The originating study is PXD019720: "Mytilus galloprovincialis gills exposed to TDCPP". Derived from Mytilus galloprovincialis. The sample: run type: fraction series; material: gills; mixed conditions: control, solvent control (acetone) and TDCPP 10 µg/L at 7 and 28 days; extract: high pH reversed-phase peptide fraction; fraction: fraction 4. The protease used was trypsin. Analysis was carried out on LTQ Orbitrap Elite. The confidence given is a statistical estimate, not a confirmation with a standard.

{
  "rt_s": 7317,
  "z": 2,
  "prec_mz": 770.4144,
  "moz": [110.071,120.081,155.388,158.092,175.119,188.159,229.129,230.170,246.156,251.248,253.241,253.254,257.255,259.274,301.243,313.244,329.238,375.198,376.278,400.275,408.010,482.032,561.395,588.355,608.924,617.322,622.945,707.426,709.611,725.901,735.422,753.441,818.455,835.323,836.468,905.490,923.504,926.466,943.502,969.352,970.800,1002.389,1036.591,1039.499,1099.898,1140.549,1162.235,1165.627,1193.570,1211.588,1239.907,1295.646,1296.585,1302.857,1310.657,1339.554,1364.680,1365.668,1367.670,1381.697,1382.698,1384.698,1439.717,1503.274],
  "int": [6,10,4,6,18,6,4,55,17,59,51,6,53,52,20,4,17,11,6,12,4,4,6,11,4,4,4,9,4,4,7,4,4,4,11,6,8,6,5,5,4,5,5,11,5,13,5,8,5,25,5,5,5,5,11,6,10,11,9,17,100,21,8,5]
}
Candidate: [TMT6plex]-VATSFTSLEEAR
Assignment confidence: 99%
PTMs: a TMT 6/10/11-plex tag on the N-terminus; Theoretical neutral mass: 1538.8143 Da; Mass error: -0.1 ppm; Intensity explained: 36%; Bonds covered: 11 of 11; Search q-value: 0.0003; Protein match: Spermatogenesis-associated protein 17 (MGAL_10B013482, A0A8B6H2Z9); Protein positions: 257-268; Observed mass: 1538.814 Da; Order not fixed by the main ion series: none
Fragment ions: 120.081 immonium F | 158.092 y1-NH3 | 175.119 y1 | 229.129 y2-NH3 | 230.170 cleaved tag | 246.156 y2 | 301.243 a1 | 329.238 b1 | 375.198 y3 | 400.275 b2 | 588.355 b4 | 617.322 y5 | 707.426 a5 | 735.422 b5 | 818.455 b6-H2O | 836.468 b6 | 905.490 b7-H2O | 923.504 b7 | 1036.591 b8 | 1039.499 y9 | 1140.549 y10 | 1165.627 b9 | 1193.570 y11-H2O | 1211.588 y11